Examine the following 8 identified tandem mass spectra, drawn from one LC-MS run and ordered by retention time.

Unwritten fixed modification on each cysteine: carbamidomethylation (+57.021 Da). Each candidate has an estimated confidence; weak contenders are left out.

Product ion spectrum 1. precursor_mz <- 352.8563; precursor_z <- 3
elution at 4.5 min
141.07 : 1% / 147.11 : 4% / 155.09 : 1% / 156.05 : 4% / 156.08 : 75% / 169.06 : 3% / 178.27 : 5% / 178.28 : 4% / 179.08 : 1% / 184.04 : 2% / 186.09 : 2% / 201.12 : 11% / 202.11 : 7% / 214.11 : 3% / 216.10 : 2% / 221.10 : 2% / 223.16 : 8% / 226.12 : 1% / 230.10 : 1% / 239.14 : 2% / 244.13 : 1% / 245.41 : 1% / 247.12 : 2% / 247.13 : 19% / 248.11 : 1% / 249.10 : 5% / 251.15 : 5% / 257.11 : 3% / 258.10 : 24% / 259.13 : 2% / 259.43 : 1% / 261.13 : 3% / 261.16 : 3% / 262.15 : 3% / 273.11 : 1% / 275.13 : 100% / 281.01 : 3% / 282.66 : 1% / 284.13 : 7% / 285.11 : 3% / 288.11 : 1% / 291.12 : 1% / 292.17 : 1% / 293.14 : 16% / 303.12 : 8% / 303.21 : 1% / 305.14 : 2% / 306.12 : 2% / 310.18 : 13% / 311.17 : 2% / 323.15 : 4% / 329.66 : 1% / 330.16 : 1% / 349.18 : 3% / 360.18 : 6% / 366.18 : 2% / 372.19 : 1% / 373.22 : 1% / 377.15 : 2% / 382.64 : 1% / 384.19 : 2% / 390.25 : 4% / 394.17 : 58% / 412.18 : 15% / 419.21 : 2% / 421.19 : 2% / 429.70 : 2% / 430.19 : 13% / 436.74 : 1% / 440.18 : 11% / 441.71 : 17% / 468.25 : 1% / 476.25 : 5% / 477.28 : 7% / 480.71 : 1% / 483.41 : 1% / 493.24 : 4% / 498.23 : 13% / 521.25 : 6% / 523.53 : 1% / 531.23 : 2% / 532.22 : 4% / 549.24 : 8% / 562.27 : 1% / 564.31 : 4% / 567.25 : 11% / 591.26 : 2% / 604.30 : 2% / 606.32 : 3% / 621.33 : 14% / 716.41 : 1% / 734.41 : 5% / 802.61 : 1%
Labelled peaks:
y1 +K	147.11
y2 +R	303.21
y3 +S	390.25
y4 +S	477.28
y4²⁺	239.14
y5 +S	564.31
y5²⁺	282.66
y6 +G	621.33
y6²⁺	311.17
y7 +L	734.41
b2 +GQ	186.09
b3 +H	323.15
b5²⁺ +LG	247.13
y3-NH3	373.22
y6-NH3	604.30
y7-H2O	716.41
b2-NH3	169.06
b3-H2O	305.14
b3-NH3	306.12
b4-NH3	419.21
b6-H2O	562.27
Ranked matches: {"GQHLGSSSRK": "90%"}
Backbone bonds with an ion: 8 of 9
Observed mass: 1055.547 Da
Residues the ladder does not order: G1-Q2

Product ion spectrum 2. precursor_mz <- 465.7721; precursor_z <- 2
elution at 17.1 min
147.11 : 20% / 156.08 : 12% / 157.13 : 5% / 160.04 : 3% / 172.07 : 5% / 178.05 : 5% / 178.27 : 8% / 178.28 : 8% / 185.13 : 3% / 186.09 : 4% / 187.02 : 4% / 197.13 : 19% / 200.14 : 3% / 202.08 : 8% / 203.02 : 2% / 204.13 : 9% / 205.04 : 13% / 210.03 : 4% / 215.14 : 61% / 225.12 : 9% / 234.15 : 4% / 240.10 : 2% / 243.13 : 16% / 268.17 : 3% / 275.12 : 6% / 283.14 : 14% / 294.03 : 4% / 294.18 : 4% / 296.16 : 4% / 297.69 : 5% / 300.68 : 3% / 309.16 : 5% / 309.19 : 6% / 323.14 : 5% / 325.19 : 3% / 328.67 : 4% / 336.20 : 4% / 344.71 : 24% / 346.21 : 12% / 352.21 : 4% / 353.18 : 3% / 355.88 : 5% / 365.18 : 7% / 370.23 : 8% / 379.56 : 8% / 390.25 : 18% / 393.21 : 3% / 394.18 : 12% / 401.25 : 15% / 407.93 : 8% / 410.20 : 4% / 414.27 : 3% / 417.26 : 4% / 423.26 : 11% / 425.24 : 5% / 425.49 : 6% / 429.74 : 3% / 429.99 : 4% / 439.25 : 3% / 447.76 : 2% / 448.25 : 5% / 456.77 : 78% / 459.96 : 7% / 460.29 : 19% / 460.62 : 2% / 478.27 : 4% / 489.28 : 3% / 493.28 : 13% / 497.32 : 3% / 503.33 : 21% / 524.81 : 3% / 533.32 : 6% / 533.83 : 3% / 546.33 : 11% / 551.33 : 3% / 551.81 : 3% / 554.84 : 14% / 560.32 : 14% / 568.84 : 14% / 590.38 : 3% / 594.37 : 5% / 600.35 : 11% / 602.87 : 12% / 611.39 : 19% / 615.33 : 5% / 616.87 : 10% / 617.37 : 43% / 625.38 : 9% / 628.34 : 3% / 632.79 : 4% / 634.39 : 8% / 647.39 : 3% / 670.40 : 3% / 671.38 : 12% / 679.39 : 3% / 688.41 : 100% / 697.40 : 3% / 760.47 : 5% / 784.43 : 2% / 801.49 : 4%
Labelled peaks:
y1 +K	147.11
y2 +S	234.15
y3 +R	390.25
y4 +I	503.33
y5 +N	617.37
y5²⁺	309.19
y6 +A	688.41
y6²⁺	344.71
y7 +L	801.49
y7²⁺	401.25
b2 +EL	243.13
b6	697.40
b7 +S	784.43
y5-NH3	600.35
y5-NH3²⁺	300.68
y6-H2O	670.40
y6-NH3	671.38
y6-NH3²⁺	336.20
b2-H2O	225.12
b3-H2O	296.16
b4-H2O	410.20
b6-H2O	679.39
a2	215.14
parent-H2O²⁺	456.77
int. LA-CO	157.13
int. LA	185.13
int. AN	186.09
Ranked matches: {"ELANIRSK": "99%"}
Backbone bonds with an ion: 7 of 7
Observed mass: 929.530 Da
Residues the ladder does not order: none

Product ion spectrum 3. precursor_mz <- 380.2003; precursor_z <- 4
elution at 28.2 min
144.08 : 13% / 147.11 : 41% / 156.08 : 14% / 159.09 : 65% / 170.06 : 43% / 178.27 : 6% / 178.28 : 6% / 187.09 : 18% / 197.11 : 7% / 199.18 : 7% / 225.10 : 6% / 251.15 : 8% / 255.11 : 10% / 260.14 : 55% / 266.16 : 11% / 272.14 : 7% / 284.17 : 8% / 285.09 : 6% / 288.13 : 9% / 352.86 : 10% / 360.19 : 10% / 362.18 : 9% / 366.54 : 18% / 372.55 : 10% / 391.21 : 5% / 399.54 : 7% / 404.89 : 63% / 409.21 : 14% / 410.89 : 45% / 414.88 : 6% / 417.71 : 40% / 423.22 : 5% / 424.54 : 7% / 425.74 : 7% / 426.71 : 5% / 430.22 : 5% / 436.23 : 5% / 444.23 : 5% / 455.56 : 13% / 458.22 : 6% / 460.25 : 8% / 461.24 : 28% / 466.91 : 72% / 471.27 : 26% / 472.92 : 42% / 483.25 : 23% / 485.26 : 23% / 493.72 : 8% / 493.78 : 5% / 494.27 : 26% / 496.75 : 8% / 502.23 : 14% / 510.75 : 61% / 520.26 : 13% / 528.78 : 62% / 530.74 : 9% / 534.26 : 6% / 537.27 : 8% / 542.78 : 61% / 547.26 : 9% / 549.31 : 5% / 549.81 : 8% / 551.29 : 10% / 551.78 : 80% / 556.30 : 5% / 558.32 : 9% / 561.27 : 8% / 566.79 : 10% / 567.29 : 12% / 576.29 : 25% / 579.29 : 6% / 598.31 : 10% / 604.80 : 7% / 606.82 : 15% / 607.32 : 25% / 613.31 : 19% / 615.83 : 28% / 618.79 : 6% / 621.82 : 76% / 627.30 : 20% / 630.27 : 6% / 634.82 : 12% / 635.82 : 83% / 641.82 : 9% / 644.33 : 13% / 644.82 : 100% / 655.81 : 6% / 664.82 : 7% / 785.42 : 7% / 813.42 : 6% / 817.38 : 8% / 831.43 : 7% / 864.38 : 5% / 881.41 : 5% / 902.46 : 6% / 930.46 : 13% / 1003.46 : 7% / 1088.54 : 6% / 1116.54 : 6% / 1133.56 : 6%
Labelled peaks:
y1 +K	147.11
y2 +H	284.17
y8²⁺	558.32
y8³⁺	372.55
y9²⁺ +D	615.83
y9³⁺	410.89
y10³⁺ +W	472.92
b2 +TW	288.13
b8²⁺	561.27
y2-H2O	266.16
y8-NH3²⁺	549.81
y9-H2O²⁺	606.82
y9-NH3²⁺	607.32
a2	260.14
int. WDR	458.22
int. DRFQ	547.26
imm(W)	159.09
Ranked matches: {"TWDRFQMRIHK": "99%"}
Backbone bonds with an ion: 6 of 10
Observed mass: 1516.772 Da
Residues the ladder does not order: R4-R8

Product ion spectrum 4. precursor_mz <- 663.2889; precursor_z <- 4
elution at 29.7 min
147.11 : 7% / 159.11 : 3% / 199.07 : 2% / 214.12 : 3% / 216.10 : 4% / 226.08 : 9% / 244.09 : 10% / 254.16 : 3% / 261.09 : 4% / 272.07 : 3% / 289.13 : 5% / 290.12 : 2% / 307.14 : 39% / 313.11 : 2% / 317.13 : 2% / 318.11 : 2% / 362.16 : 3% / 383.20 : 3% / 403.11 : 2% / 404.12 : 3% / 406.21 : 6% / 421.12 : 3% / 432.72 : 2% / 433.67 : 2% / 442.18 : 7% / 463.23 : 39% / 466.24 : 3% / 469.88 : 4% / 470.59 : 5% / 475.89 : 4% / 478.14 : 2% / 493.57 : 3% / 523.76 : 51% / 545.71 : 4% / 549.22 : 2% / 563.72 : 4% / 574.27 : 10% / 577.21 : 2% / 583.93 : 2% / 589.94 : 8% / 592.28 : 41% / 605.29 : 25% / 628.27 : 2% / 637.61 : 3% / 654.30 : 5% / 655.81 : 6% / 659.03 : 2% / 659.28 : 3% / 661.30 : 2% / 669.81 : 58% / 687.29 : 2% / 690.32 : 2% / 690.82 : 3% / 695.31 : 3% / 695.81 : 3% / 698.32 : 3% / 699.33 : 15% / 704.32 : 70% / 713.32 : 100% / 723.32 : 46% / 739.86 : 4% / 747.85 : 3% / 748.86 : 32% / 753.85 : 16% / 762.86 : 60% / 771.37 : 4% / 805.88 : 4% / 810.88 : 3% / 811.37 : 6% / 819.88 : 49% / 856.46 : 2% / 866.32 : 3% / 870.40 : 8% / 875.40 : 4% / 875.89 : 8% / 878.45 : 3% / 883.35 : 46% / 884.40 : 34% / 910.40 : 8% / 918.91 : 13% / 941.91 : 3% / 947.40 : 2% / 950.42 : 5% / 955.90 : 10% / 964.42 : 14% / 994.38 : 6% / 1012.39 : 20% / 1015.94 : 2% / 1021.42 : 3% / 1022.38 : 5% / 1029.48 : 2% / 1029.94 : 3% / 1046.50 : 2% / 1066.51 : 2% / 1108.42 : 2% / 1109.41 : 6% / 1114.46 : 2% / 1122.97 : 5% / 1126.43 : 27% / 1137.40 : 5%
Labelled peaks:
y1 +K	147.11
y2 +C	307.14
y3 +V	406.21
y4 +G	463.23
y5 +E	592.28
y6 +M	723.32
y6²⁺	362.16
y7 +C	883.35
y7²⁺	442.18
y8 +E	1012.39
y9 +N	1126.43
y9²⁺	563.72
b2 +RP	254.16
b3 +E	383.20
b8²⁺	466.24
b9 +D	1046.50
b9²⁺	523.76
b10²⁺ +Y	605.29
b11²⁺ +E	669.81
b12²⁺ +S	713.32
b12³⁺	475.89
b13²⁺ +V	762.86
b14²⁺ +N	819.88
b15²⁺ +E	884.40
b15³⁺	589.94
b16²⁺ +C	964.42
b17²⁺ +M	1029.94
b19²⁺ +EG	1122.97
y2-H2O	289.13
y2-NH3	290.12
y5-H2O	574.27
y7-NH3	866.32
y7-NH3²⁺	433.67
y8-H2O	994.38
y9-H2O	1108.42
y9-NH3	1109.41
b9-NH3	1029.48
b11-NH3²⁺	661.30
b12-H2O²⁺	704.32
b13-H2O²⁺	753.85
b14-H2O²⁺	810.88
b14-NH3²⁺	811.37
b15-H2O²⁺	875.40
b15-NH3²⁺	875.89
b16-NH3²⁺	955.90
b17-NH3²⁺	1021.42
b19-NH3²⁺	1114.46
parent-NH3⁴⁺	659.03
int. VN	214.12
int. NE-CO	216.10
int. NE-H2O	226.08
int. NE	244.09
int. ME	261.09
int. GVC	317.13
int. MEG	318.11
int. ECM-H2O	403.11
int. NEC	404.12
int. ECM	421.12
int. CMEG	478.14
parent-NH3⁴⁺ iso1	659.28
Ranked matches: {"RPEGRTYADYESVNECMEGVCK": "99%"}
Backbone bonds with an ion: 16 of 21
Observed mass: 2649.126 Da
Residues the ladder does not order: R1-P2, G4-A8

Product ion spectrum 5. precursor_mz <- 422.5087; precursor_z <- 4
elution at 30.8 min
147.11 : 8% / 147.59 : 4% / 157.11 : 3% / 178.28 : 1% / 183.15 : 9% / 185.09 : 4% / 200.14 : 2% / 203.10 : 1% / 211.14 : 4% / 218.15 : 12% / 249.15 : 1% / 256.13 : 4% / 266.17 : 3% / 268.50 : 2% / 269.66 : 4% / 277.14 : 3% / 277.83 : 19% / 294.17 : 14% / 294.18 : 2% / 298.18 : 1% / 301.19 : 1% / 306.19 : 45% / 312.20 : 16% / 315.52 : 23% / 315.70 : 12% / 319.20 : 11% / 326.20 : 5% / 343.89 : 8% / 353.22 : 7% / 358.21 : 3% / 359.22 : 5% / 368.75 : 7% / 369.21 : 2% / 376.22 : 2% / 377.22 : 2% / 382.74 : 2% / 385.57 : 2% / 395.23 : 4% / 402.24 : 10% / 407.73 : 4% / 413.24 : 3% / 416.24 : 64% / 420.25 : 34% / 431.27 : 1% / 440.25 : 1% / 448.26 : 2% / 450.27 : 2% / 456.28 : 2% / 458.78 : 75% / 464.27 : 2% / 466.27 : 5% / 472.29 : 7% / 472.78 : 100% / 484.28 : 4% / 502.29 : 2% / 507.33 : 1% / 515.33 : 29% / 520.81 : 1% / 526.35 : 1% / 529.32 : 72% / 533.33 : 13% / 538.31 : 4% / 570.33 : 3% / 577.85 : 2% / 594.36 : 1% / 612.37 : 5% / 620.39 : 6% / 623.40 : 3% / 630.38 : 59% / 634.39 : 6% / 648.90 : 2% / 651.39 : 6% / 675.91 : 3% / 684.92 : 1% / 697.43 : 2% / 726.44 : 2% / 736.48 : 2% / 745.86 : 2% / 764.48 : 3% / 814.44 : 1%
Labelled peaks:
y1 +K	147.11
y2 +A	218.15
y3 +T	319.20
y4 +T	420.25
y5 +I	533.33
y6 +P	630.38
y6²⁺	315.70
y11²⁺	620.39
y12²⁺ +G	648.90
y13²⁺ +P	697.43
b2 +RH	294.17
b2²⁺	147.59
b6²⁺	359.22
b7²⁺ +N	416.24
b7³⁺	277.83
b8²⁺ +I	472.78
b8³⁺	315.52
b9²⁺ +L	529.32
b9³⁺	353.22
b10²⁺ +P	577.85
b10³⁺	385.57
b11²⁺ +I	634.39
b12²⁺ +T	684.92
y2-H2O	200.14
y3-H2O	301.19
y6-H2O	612.37
y7-NH3	726.44
b2-NH3	277.14
b7-NH3	814.44
b7-NH3²⁺	407.73
b8-NH3²⁺	464.27
b9-NH3²⁺	520.81
b12-H2O²⁺	675.91
a2	266.17
int. LP-CO	183.15
int. TT-H2O	185.09
int. TT	203.10
int. LP	211.14
int. PITT	413.24
int. PITTA	484.28
int. PGLRN	538.31
int. PGLRNI	651.39
Ranked matches: {"RHPGLRNILPITTAK": "99%"}
Backbone bonds with an ion: 12 of 14
Observed mass: 1686.006 Da
Residues the ladder does not order: R1-H2, L5-R6

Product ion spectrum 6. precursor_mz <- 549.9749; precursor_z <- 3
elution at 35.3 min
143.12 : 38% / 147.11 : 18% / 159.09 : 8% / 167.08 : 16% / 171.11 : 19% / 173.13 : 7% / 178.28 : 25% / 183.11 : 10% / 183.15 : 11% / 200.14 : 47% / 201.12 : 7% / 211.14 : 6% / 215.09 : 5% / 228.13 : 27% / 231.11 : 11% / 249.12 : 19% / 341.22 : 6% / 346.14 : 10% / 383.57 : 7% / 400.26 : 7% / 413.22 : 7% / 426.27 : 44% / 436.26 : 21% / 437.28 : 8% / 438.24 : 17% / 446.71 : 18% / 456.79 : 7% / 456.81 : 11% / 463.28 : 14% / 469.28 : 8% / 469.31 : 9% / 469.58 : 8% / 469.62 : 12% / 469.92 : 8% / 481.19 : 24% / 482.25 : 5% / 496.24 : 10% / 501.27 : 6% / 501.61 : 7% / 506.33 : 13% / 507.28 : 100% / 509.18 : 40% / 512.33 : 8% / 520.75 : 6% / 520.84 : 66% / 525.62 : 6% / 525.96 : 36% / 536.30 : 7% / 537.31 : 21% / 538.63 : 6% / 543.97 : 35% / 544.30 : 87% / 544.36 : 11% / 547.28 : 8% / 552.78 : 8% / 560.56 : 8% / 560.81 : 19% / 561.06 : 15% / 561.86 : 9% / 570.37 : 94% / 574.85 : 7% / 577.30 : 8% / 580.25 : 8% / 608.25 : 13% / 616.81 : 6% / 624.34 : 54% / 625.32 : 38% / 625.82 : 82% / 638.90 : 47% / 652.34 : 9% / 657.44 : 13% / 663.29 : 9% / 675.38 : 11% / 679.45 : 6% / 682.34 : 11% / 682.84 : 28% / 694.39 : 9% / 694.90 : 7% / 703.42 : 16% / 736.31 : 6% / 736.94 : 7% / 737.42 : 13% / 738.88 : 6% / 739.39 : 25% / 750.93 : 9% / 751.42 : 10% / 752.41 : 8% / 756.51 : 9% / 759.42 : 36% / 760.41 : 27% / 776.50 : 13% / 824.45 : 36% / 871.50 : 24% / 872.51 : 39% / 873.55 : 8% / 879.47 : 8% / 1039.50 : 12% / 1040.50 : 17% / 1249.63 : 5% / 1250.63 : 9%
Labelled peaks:
y1 +K	147.11
y4 +QRL	544.36
y5 +L	657.44
y6 +V	756.51
y7²⁺ +R	456.81
y8²⁺ +Q	520.84
y9²⁺ +V	570.37
y10²⁺ +H	638.90
y10³⁺	426.27
y11²⁺ +E	703.42
y11³⁺	469.28
b4	509.18
b5 +V	608.25
b6 +Q	736.31
b7²⁺ +R	446.71
b8²⁺ +V	496.24
b9²⁺ +L	552.78
b10²⁺ +Q	616.81
y3-NH3²⁺	200.14
y8-NH3²⁺	512.33
y9-NH3²⁺	561.86
y11-NH3²⁺	694.90
a2	215.09
a4	481.19
a5	580.25
parent-H2O³⁺	543.97
parent-NH3³⁺	544.30
int. VLQ	341.22
y11³⁺ iso1	469.62
Ranked matches: {"(pyro)-QMEHVQRVLQRLK": "99%"}
Backbone bonds with an ion: 10 of 12
Observed mass: 1646.903 Da
Residues the ladder does not order: Q1-M2, R11-L12
Another precursor seems to contribute: AVLNPLCQVDYRAK (3+, m/z 549.63): b2 171.11, y5 652.34, y7 879.47, y8 1039.50, y10 1249.63

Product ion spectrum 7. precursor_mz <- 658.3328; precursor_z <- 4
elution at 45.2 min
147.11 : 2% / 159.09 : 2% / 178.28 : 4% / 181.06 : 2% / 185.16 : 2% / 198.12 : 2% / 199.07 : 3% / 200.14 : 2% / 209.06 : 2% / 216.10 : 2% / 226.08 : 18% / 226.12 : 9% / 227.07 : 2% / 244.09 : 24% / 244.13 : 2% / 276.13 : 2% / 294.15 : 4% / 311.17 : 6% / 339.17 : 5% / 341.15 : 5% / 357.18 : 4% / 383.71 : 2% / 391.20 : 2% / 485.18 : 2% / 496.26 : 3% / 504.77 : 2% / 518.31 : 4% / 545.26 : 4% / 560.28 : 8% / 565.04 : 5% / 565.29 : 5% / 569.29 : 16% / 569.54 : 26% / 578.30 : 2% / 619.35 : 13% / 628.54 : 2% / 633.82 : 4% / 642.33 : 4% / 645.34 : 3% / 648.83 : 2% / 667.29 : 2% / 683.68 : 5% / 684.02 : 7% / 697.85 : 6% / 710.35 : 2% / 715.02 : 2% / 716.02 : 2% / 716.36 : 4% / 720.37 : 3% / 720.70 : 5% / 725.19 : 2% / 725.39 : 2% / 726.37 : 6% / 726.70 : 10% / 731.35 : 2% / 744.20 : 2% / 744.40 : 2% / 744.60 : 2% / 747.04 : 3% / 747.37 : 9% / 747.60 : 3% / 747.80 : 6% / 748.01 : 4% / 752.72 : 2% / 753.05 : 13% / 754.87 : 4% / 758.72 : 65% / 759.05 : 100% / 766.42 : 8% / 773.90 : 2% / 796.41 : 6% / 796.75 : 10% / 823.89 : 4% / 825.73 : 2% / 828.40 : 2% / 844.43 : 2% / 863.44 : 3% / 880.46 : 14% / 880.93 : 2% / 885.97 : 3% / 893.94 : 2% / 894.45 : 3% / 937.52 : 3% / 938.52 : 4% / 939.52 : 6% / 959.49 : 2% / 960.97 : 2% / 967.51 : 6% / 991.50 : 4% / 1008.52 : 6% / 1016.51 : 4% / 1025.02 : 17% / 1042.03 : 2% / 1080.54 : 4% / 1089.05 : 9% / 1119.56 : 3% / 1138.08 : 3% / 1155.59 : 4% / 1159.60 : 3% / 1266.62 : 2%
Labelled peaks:
y1 +K	147.11
y4 +NTR	518.31
y5 +T	619.35
y6 +F	766.42
y6²⁺	383.71
y7 +N	880.46
y8 +Q	1008.52
y8²⁺	504.77
y9 +F	1155.59
y9²⁺	578.30
y10²⁺ +Q	642.33
y14²⁺	885.97
y15²⁺ +Y	967.51
y15³⁺	645.34
y16²⁺ +D	1025.02
y16³⁺	683.68
y17²⁺ +Q	1089.05
y17³⁺	726.37
y18³⁺ +P	758.72
y19³⁺ +L	796.41
b2 +EN	244.09
b3 +L	357.18
y7-NH3	863.44
y8-NH3	991.50
y8-NH3²⁺	496.26
y9-H2O²⁺	569.29
y10-NH3	1266.62
y10-NH3²⁺	633.82
y16-NH3²⁺	1016.51
y17-NH3²⁺	1080.54
b2-H2O	226.08
b2-NH3	227.07
b3-H2O	339.17
a2	216.10
int. PQ-CO	198.12
int. PQ	226.12
int. FQ	276.13
int. PQD	341.15
int. PQDYAR	731.35
y16³⁺ iso1	684.02
y17³⁺ iso1	726.70
y18³⁺ iso1	759.05
y19³⁺ iso1	796.75
Ranked matches: {"ENLPQDYARIFQFQNFTNTRK": "99%"}
Backbone bonds with an ion: 14 of 20
Observed mass: 2629.302 Da
Residues the ladder does not order: E1-N2, A8-F11, N18-R20

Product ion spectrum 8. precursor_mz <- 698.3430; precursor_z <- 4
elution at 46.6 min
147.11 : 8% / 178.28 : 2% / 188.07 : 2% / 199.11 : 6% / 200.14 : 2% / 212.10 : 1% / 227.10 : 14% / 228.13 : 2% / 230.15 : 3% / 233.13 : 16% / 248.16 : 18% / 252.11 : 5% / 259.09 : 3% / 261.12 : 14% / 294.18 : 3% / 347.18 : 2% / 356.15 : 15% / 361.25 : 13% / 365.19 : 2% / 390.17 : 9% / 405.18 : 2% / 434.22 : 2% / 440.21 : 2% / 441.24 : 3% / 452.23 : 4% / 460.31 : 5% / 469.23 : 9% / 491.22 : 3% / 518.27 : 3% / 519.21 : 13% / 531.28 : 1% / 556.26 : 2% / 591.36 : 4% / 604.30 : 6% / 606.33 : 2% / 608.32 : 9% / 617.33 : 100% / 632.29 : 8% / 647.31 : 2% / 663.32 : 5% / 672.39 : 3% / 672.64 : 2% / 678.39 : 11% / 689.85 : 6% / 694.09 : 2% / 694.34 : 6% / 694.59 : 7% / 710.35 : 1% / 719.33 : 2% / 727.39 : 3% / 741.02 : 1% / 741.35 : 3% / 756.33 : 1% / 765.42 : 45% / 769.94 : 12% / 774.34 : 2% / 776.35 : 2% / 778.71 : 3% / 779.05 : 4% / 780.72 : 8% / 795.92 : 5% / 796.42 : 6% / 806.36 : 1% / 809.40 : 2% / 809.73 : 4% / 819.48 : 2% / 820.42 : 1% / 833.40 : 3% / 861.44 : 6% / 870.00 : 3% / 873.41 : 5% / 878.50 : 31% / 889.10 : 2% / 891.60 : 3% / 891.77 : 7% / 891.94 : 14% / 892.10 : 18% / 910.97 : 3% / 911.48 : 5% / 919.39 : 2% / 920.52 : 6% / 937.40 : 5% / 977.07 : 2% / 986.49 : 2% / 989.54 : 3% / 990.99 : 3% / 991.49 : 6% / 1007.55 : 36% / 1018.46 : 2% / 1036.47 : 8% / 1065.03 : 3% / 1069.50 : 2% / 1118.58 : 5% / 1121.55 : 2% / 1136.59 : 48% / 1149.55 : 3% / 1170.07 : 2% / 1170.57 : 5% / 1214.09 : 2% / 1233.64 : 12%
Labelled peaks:
y1 +K	147.11
y2 +F	294.18
y9²⁺	606.33
y11²⁺ +LE	727.39
y12²⁺ +H	795.92
y13²⁺ +M	861.44
y14²⁺ +V	910.97
y15²⁺ +C	990.99
y17²⁺ +NF	1121.55
y18²⁺ +P	1170.07
y19³⁺ +S	809.40
b2 +HN	252.11
b3 +L	365.19
b4 +S	452.23
b6 +PN	663.32
b18³⁺	741.02
b19³⁺ +L	778.71
b3-H2O	347.18
b4-H2O	434.22
parent-NH3⁴⁺	694.09
parent-NH3⁴⁺ iso1	694.34
parent-NH3⁴⁺ iso2	694.59
b18³⁺ iso1	741.35
b19³⁺ iso1	779.05
y12²⁺ iso1	796.42
y19³⁺ iso1	809.73
y14²⁺ iso1	911.48
y15²⁺ iso1	991.49
y18²⁺ iso1	1170.57
Ranked matches: {"HNLSPNFCVMHLEDRLQELYFK": "90%"}
Backbone bonds with an ion: 15 of 21
Observed mass: 2789.343 Da
Residues the ladder does not order: H1-N2, L12-E13, D14-E18

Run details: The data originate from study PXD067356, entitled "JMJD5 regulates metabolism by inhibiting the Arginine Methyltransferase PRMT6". Species in the dataset: Homo sapiens and Mus musculus. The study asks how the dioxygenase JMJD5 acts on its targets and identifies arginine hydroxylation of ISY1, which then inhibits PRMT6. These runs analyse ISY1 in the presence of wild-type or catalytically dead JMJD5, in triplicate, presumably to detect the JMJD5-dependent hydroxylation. The sample: genotype: JMJD5 catalytically dead mutant. The digest was prepared with trypsin. The spectra come from Orbitrap Fusion Lumos, and fragmentation was by HCD.